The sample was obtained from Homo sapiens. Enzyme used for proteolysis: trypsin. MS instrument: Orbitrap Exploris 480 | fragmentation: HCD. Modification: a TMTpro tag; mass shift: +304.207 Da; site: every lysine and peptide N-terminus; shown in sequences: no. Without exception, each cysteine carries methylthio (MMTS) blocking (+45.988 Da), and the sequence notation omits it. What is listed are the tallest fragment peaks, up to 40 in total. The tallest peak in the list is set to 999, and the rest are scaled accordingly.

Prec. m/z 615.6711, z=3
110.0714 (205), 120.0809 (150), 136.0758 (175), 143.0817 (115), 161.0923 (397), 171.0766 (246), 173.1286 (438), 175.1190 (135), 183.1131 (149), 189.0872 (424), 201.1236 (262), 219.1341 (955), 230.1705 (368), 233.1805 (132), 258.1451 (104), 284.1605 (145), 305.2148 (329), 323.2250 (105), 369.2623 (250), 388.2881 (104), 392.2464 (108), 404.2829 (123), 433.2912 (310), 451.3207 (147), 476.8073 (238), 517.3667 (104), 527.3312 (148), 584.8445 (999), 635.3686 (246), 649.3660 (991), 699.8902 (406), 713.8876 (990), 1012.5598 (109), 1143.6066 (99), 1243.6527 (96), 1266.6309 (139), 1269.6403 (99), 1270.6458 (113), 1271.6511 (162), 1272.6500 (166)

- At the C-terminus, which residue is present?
  Leucine or isoleucine, symbol L/I.

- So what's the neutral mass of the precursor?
  1843.991 Da, where the mass equals 3 times (m/z − 1.00728).

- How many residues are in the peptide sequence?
  Residues: 11.

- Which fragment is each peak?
  219.1341 (y2), 369.2623 (b1++), 433.2912 (b2++), 476.8073 (b3++), 527.3312 (b4++), 584.8445 (b5++), 649.3660 (b6++), 713.8876 (b7++), 201.1236 (y2-H2O), 161.0923 (int. ST-CO), 171.0766 (int. ST-H2O), 189.0872 (int. ST), 305.2148 (cleaved tag)

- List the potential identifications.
  KQSTDEEVTSL, probability 0.99

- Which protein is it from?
  Transcription elongation factor A protein 1 (TCEA1, P23193), residues 55 to 65.

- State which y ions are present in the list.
  y2.